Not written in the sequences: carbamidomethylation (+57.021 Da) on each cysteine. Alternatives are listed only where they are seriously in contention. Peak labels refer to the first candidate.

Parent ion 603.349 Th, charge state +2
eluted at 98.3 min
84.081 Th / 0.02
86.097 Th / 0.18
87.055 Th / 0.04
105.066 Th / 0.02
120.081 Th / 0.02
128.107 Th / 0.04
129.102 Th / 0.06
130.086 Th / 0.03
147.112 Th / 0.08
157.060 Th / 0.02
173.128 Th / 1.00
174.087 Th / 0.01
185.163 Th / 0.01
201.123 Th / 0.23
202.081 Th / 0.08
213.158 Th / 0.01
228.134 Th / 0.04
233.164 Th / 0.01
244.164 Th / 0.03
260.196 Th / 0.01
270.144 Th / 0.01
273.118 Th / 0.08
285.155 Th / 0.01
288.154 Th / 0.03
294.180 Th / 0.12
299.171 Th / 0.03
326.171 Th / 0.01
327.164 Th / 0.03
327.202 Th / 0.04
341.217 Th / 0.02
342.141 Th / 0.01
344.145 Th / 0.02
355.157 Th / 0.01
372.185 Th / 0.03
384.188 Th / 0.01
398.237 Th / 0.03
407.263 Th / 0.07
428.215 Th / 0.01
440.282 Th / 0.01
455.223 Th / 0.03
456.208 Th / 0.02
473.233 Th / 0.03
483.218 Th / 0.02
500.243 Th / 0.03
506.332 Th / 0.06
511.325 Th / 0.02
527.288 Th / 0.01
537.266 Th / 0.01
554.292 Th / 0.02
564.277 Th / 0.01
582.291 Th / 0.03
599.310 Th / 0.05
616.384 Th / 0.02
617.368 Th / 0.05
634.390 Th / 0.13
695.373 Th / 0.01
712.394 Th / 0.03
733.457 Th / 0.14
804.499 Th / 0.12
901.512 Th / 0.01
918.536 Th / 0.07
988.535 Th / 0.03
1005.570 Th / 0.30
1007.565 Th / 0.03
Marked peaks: 147.112 y1 +K, 294.180 y2 +F, 407.263 y3 +I, 506.332 y4 +V, 634.390 y5 +Q, 733.457 y6 +V, 804.499 y7 +A, 918.536 y8 +N, 1005.570 y9 +S, 201.123 b2 +SI, 288.154 b3 +S, 473.233 b5 +NA, 129.102 y1-H2O, 130.086 y1-NH3, 617.368 y5-NH3, 901.512 y8-NH3, 988.535 y9-NH3, 270.144 b3-H2O, 384.188 b4-H2O, 455.223 b5-H2O, 456.208 b5-NH3, 554.292 b6-H2O, 173.128 a2, 174.087 SN-CO internal, 185.163 VI-CO internal, 202.081 SN internal, 213.158 VI internal, 228.134 VQ internal, 273.118 SNA internal, 285.155 NAV internal, 299.171 AVQ internal, 327.202 VQV internal, 341.217 QVI internal, 372.185 SNAV internal, 398.237 AVQV internal, 440.282 VQVI internal, 84.081 imm K-NH3, 86.097 imm L/I, 87.055 imm N, 120.081 imm F
Putative IDs:
* SISNAVQVIFK, confident, 99%
Formula: C55H92N14O16; Explained intensity: 87%; Cleavages seen: 9 of 10; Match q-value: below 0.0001; Protein match: 2-methylcitrate dehydratase (prpD, A0ABM5LYS3); Residues: 397-407; Taxon: Bacillus atrophaeus; Neutral mass: 1204.683 Da; Stretches of unproven order: S1-I2

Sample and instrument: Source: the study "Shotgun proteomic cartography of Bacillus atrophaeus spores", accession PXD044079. Source organism: Bacillus atrophaeus ATCC 9372. Sample details: strain: ATCC 9372; material: spores; extract: SDS-PAGE single band, trypsin digest. The protein sample was treated with trypsin for digestion. Acquisition instrument: Q Exactive HF.